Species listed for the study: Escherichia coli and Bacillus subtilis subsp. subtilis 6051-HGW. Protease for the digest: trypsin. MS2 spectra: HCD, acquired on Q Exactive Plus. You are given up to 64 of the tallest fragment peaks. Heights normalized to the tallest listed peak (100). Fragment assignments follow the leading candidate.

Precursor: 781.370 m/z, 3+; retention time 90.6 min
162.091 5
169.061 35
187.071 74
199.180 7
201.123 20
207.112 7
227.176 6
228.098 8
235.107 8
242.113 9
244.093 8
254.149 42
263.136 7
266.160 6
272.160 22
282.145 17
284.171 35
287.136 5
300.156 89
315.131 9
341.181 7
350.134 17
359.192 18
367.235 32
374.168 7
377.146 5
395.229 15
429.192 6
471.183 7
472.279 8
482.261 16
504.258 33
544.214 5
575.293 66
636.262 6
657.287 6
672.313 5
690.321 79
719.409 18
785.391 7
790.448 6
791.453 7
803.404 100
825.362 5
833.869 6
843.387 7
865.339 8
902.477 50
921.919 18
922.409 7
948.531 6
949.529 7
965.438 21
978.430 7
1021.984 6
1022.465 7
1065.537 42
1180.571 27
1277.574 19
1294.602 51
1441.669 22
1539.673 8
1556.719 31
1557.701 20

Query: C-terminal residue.
Residue: lysine (K).

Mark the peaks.
y2 +HK at 284.17, y4 +GY at 504.26, y5 +A at 575.29, y6 +D at 690.32, y7 +I at 803.40, y8 +V at 902.48, y9 +Y at 1065.54, y10 +D at 1180.57, y11 +N at 1294.60, y12 +F at 1441.67, y13 +D at 1556.72, y16^2 +SAQ at 921.92, y17^2 +S at 965.44, y18^2 +I at 1021.98, b2 +EG at 187.07, b3 +I at 300.16, b12 at 1277.57, b14 +YV at 1539.67, y2-H2O at 266.16, y6-H2O at 672.31, y7-H2O at 785.39, y14-H2O^2 at 833.87, b2-H2O at 169.06, b3-H2O at 282.15, b4-H2O at 395.23, b5-H2O at 482.26, a3 at 272.16, internal-II-CO at 199.18, internal-IS at 201.12, internal-II at 227.18, internal-QD at 244.09, internal-SAQ at 287.14, internal-AQD at 315.13, internal-ISSA at 359.19, internal-SSAQ at 374.17, internal-DFN at 377.15, internal-AGYH at 429.19

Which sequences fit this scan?
1. EGIISSAQDFNDYVIDAGYHK (0.99)